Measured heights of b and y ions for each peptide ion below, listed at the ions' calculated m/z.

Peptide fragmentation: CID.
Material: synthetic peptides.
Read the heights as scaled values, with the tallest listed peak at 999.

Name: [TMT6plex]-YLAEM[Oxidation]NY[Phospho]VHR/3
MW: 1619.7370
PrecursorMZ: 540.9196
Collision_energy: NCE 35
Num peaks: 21
175.1190 170 y1
312.1779 290 y2
327.6416 80 y4++
384.6631 190 y5++
393.2336 80 b1
411.2463 769 y3
458.1808 719 y6++
506.3176 490 b2
522.7021 100 y7++
558.2206 40 y8++
577.3547 789 b3
614.7626 20 y9++
654.2759 350 y4
706.3973 999 b4
723.8199 320 b9++
768.3188 629 y5
853.4327 200 b5
915.3542 40 y6
967.4756 50 b6
1210.5052 10 b7
1309.5737 40 b8

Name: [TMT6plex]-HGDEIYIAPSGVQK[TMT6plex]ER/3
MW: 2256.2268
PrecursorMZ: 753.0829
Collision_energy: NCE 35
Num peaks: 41
270.1424 50 b3++
334.6637 100 b4++
367.2291 100 b1
391.2057 180 b5++
395.2426 10 y4++
424.2506 30 b2
444.7769 20 y5++
472.7374 150 b6++
473.2876 120 y6++
516.8036 30 y7++
529.2794 60 b7++
539.2775 549 b3
564.7980 40 b8++
565.3300 629 y8++
600.8485 220 y9++
613.3243 10 b9++
656.8404 30 b10++
657.3906 180 y10++
661.4194 40 y3
668.3201 340 b4
685.3511 60 b11++
734.8853 100 b12++
738.9222 200 y11++
781.4042 559 b5
789.4780 60 y4
795.4643 200 y12++
798.9146 10 b13++
859.9855 729 y13++
888.5464 30 y5
917.4990 90 y14++
944.4675 509 b6
945.5679 519 y6
977.5436 30 b14++
1032.6000 180 y7
1042.0648 460 b15++
1057.5516 190 b7
1128.5887 280 b8
1129.6527 999 y8
1200.6898 280 y9
1313.7739 70 y10
1476.8372 40 y11

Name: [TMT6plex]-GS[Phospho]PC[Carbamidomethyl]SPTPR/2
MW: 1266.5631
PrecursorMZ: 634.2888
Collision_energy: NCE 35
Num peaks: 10
272.1717 60 y2
287.1917 40 b1
454.1900 240 b2
470.2722 150 y4
557.3042 100 y5
711.2734 30 b4
798.3055 10 b5
814.3876 999 y7
996.4059 20 b7
1093.4586 20 b8